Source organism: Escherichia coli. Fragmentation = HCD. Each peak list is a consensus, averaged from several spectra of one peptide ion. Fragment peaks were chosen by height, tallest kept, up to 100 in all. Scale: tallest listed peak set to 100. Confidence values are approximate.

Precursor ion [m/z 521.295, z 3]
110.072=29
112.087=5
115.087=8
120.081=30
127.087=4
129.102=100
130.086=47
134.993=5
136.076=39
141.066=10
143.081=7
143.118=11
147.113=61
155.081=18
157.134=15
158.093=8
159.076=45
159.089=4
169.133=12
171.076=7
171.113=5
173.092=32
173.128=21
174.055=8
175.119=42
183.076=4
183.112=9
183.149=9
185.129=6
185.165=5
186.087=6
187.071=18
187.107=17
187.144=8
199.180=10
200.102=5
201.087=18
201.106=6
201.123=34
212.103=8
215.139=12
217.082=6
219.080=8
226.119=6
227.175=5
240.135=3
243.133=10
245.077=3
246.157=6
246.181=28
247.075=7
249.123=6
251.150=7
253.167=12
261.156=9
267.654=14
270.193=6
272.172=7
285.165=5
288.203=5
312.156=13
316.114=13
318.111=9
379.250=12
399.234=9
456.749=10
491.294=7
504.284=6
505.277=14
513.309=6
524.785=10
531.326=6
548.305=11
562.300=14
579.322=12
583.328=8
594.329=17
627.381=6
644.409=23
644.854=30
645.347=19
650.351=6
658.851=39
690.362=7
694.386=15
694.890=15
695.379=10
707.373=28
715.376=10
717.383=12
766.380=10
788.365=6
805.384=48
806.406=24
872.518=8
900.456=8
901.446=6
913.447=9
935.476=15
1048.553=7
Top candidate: LREYQDIIREVK
How sure: very strong
Other candidates: none
PTMs: none; Calculated mass: 1560.8624 Da; Explained intensity: 36%; From protein: Cell division protein ZipA (zipA, P77173); Residues: 313-324; Taxon: Escherichia coli; Residues the ladder does not order: L1-R2
Fragment annotation: 147.113: y1 | 246.181: y2 | 531.326: y4 | 644.409: y5 | 379.250: y6 2+ | 872.518: y7 | 270.193: b2 | 399.234: b3 | 562.300: b4 | 690.362: b5 | 805.384: b6 | 594.329: b9 2+ | 658.851: b10 2+ | 129.102: y1-H2O | 130.086: y1-NH3 | 513.309: y4-H2O | 627.381: y5-NH3 | 253.167: b2-NH3 | 127.087: b2-NH3 2+ | 788.365: b6-NH3 | 900.456: b7-H2O | 901.446: b7-NH3 | 112.087: immonium R-NH3 | 136.076: immonium Y